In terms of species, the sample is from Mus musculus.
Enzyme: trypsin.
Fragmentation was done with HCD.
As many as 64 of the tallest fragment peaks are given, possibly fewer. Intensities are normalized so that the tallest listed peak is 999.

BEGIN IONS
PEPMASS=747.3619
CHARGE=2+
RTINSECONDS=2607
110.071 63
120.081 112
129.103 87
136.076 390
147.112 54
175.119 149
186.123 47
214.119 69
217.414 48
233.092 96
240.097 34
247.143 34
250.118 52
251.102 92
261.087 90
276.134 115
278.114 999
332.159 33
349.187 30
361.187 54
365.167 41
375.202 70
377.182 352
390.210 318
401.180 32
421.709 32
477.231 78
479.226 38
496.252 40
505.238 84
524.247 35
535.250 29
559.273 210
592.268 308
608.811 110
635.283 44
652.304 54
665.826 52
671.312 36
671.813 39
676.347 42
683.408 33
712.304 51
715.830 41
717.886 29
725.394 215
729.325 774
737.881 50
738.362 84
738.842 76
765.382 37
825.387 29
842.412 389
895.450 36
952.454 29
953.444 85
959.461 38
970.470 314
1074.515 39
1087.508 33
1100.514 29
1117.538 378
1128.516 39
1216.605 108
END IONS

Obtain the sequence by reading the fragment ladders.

Precursor: m/z 747.3619; charge: 2+; neutral mass: 1492.709 Da.

Series: y; read from: C-terminus; start: water plus a proton (19.018):
y1 175.119: +156.101 = R
y3 390.210: +215.091 = possibly N + T, or Q + S (order not shown)
y4 505.238: +115.028 = D
y5 592.268: +87.030 = S
y6 729.325: +137.057 = H
y7 842.412: +113.087 = L/I
y8 970.470: +128.058 = Q
y9 1117.538: +147.068 = F
y10 1216.605: +99.067 = V
MH+ minus the last y ion: 277.11 = possibly N + Y (order not shown)

For the b series, read from the N-terminus and start from a proton (1.007):
b2 278.114: +277.107 = possibly N + Y (order not shown)
b3 377.182: +99.068 = V
b4 524.247: +147.065 = F
b5 652.304: +128.057 = Q

Result: [277.107 Da]VFQLHSD[215.091 Da]R, incomplete where a mass is shown. Read L as L or I.

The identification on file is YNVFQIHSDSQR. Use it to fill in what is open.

- YN: calculated 277.106, observed 277.107
- SQ: calculated 215.091, observed 215.091
Calculated mass 1492.706 Da; observed 1492.709 Da.

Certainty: 0.99
Marked peaks: 175.119 y1, 390.210 y3, 505.238 y4, 592.268 y5, 729.325 y6, 365.167 y6 2+, 842.412 y7, 421.709 y7 2+, 970.470 y8, 1117.538 y9, 559.273 y9 2+, 1216.605 y10, 608.811 y10 2+, 665.826 y11 2+, 278.114 b2, 377.182 b3, 524.247 b4, 652.304 b5, 712.304 y6-NH3, 825.387 y7-NH3, 952.454 y8-H2O, 953.444 y8-NH3, 1100.514 y9-NH3, 261.087 b2-NH3, 635.283 b5-NH3, 250.118 a2, 349.187 a3, 496.252 a4, 738.362 parent-H2O 2+, 738.842 parent-NH3 2+, 186.123 internal NV-CO, 214.119 internal NV, 247.143 internal VF, 276.134 internal FQ, 361.187 internal NVF, 375.202 internal VFQ, 110.071 imm H, 120.081 imm F, 136.076 imm Y